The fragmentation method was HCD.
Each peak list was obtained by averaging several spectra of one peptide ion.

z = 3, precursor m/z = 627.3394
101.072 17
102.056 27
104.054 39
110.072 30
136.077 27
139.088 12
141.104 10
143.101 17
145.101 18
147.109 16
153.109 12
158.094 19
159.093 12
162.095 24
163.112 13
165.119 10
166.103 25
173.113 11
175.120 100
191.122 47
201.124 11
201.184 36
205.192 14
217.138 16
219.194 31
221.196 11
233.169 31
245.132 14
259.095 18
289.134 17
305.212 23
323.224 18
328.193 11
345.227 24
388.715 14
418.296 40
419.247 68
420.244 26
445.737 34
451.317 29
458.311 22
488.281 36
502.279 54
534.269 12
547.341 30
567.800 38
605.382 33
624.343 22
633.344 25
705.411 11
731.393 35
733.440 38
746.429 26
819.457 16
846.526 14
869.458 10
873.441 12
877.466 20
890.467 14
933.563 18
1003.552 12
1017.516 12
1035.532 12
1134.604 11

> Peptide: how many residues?
13 amino acid residues.

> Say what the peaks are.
{"y1": 175.120, "y3": 419.247, "b6^2": 502.279, "imm M": 104.054, "b7^2": 567.800, "b10^2": 731.393, "b5^2": 445.737, "imm E": 102.056, "b1": 420.244, "y6": 746.429, "y5": 633.344, "tag ion": 305.212, "b8^2": 624.343, "y7": 877.466, "y1-17": 158.094, "y2-17": 289.134, "b4^2": 388.715, "b5": 890.467, "y4": 534.269, "b5-17": 873.441, "b6": 1003.552, "internal IVD": 328.193, "b7": 1134.604}

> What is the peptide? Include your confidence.
(+304.21)-DRAENLMIVDLMR, near certain, 99%

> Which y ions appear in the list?
y1, y3, y4, y5, y6 and y7.

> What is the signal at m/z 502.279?
The peak at m/z 502.279 is assigned to b6^2, which represents the first 6 residues (DRAENL), charge 2+.

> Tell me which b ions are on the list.
b1, b4, b5, b6, b7, b8 and b10.

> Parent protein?
Aminodeoxychorismate synthase component 1 (pabB, P05041), residues 299 to 311.